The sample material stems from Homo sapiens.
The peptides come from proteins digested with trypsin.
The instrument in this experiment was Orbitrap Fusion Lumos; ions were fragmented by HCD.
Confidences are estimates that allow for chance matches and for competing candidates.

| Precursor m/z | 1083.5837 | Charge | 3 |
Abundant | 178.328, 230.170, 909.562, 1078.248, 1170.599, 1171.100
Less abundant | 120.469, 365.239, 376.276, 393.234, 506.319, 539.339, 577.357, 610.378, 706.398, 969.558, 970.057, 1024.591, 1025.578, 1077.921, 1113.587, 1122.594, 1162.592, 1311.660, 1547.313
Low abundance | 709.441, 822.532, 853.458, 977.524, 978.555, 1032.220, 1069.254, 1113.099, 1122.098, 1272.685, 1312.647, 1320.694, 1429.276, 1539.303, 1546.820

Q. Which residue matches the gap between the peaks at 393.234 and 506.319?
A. The spacing of 113.085 matches leucine or isoleucine (L/I), whose residue mass is 113.084.

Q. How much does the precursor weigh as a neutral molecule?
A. It comes to 3247.729 Da, via (m/z − 1.00728) × 3.

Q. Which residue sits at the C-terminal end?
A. Lysine, written K.

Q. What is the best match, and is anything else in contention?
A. {"(tmt)-YLAEFATGNDRK(tmt)EAAEN(deam)SLVAYK(tmt)": "confident"}

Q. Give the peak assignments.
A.
| m/z | ion |
|---|---|
| 230.17 | cleaved tag |
| 365.24 | a1 |
| 376.28 | y1 |
| 393.23 | b1 |
| 506.32 | b2 |
| 539.34 | y2 |
| 577.36 | b3 |
| 610.38 | y3 |
| 706.40 | b4 |
| 709.44 | y4 |
| 822.53 | y5 |
| 853.46 | b5 |
| 909.56 | y6 |
| 969.56 | y13++ |
| 970.06 | y13++ isotope |
| 977.52 | b13++ |
| 1024.59 | y7 |
| 1077.92 | parent-NH3+++ |
| 1170.60 | b17++ |